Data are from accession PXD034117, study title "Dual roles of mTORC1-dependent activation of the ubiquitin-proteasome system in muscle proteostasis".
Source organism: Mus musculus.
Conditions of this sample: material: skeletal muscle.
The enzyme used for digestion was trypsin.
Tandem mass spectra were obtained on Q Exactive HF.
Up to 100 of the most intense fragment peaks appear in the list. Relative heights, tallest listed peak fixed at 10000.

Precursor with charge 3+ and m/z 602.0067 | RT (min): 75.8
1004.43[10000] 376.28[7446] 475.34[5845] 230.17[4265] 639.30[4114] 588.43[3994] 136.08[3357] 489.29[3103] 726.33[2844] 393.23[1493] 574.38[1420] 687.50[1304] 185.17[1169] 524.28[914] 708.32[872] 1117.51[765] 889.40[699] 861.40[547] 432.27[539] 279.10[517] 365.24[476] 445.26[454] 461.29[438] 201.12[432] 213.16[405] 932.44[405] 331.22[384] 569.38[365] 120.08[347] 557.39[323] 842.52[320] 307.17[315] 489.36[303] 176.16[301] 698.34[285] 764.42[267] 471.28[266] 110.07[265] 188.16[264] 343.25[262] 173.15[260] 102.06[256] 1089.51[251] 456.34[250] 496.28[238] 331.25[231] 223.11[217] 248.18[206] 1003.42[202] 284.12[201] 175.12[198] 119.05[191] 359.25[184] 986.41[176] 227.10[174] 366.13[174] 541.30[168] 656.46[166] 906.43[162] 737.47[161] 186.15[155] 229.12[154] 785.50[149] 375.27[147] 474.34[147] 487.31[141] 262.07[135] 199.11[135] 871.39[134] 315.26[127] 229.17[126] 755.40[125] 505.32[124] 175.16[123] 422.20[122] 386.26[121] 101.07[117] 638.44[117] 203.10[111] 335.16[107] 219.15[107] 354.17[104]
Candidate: (tmt)-YMDSYDIVLVK(tmt)
Estimated probability: 0.99
PTMs: a TMT 6/10/11-plex tag on the N-terminus and a TMT 6/10/11-plex tag on K11 | Formula: C78[13C]8H136N14[15N]2O23S | Calculated mass: 1802.9894 Da | Mass error: +4.9 ppm | Share of listed intensity explained: 77% | Bonds covered: 10 of 10 | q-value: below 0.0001 | From protein: Cytosolic 5'-nucleotidase 3A (Nt5c3a, Q9D020) | Precursor neutral mass: 1802.998 Da | Stretches of unproven order: none
Identified fragments: Imm-Y (136.08); int. IV-CO (185.17); int. DI-CO (201.12); int. IV (213.16); int. DI (229.12); intact tag (230.17); int. YD (279.10); y1-NH3 (359.25); a1 (365.24); int. DSY (366.13); y1 (376.28); b1 (393.23); y2 (475.34); a2 (496.28); b2 (524.28); y3 (588.43); b3 (639.30); y4 (687.50); a4 (698.34); b4-H2O (708.32); b4 (726.33); a5 (861.40); b5-H2O (871.39); b5 (889.40); b6-H2O (986.41); b6 (1004.43); a7 (1089.51); b7 (1117.51)